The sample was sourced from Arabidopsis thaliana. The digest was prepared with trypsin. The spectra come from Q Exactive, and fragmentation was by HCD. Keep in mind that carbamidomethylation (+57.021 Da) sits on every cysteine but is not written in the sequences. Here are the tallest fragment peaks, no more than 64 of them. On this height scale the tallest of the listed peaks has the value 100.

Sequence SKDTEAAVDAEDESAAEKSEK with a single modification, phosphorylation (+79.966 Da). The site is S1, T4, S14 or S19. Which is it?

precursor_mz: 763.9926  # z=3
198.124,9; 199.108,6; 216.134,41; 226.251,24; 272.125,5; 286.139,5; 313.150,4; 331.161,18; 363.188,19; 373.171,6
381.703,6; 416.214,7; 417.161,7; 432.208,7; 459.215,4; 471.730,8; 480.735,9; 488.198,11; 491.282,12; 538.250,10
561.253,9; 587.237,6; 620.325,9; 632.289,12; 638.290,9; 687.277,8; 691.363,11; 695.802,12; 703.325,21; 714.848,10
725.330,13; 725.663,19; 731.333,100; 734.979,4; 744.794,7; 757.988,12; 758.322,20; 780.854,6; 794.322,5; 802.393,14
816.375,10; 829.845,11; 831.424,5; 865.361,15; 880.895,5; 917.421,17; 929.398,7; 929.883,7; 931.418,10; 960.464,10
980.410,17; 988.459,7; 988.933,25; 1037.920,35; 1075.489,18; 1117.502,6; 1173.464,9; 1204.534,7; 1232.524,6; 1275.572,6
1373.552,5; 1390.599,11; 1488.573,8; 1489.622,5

The observation of y3 at 363.188, y4 at 491.282 and y6 at 691.363 is consistent with S14 and inconsistent with S19. Compatible with b7 at 703.325, y16++ at 865.361 and b9 at 917.421: S14. Not compatible: T4. It is S14, and not S1, that fits b2 at 216.134, b7 at 703.325 and y19++ at 1037.920. The answer is S14, corresponding to SKDTEAAVDAEDES[Phospho]AAEKSEK.

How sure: 0.99
Ions assigned:
| m/z | ion |
|---|---|
| 731.333 | precursor-H3PO4+++ |
| 216.134 | b2 |
| 1037.920 | y19++ |
| 988.933 | y19-H3PO4++ |
| 703.325 | b7 |
| 758.322 | precursor-NH3+++ |
| 363.188 | y3 |
| 1075.489 | y10-H3PO4 |
| 331.161 | b3 |
| 917.421 | b9 |
| 980.410 | y18++ |
| 865.361 | y16++ |
| 802.393 | b8 |
| 757.988 | precursor-H2O+++ |
| 695.802 | y13-H3PO4++ |
| 491.282 | y4 |
| 632.289 | b6 |
| 829.845 | y15++ |
| 691.363 | y6 |
| 1390.599 | y13-H3PO4 |
| 816.375 | y16-H3PO4++ |
| 931.418 | y18-H3PO4++ |
| 538.250 | y10-H3PO4++ |
| 960.464 | y9-H3PO4 |
| 480.735 | y9-H3PO4++ |
| 561.253 | b5 |
| 638.290 | y12-H3PO4++ |
| 198.124 | b2-H2O |
| 1173.464 | y10 |
| 620.325 | y5 |
| 1488.573 | y13 |
| 687.277 | y12++ |
| 988.459 | b10 |
| 1204.534 | y11-H3PO4 |
| 417.161 | int DTEA |
| 744.794 | y13++ |
| 929.398 | y8 |
| 432.208 | b4 |
| 929.883 | y17++ |
| 416.214 | y8-H3PO4++ |
| 199.108 | b2-NH3 |
| 1232.524 | b12 |
| 780.854 | y15-H3PO4++ |
| 373.171 | int TEAA |
| 587.237 | y10++ |
| 1275.572 | y12-H3PO4 |
| 1117.502 | b11 |
| 381.703 | y7++ |
| 880.895 | y17-H3PO4++ |
| 794.322 | y14++ |
| 831.424 | y8-H3PO4 |
| 272.125 | b5-H2O++ |
| 1373.552 | y12 |
| 286.139 | int AVD |
| 734.979 | y20+++ |
| 459.215 | b9++ |
| 313.150 | b3-H2O |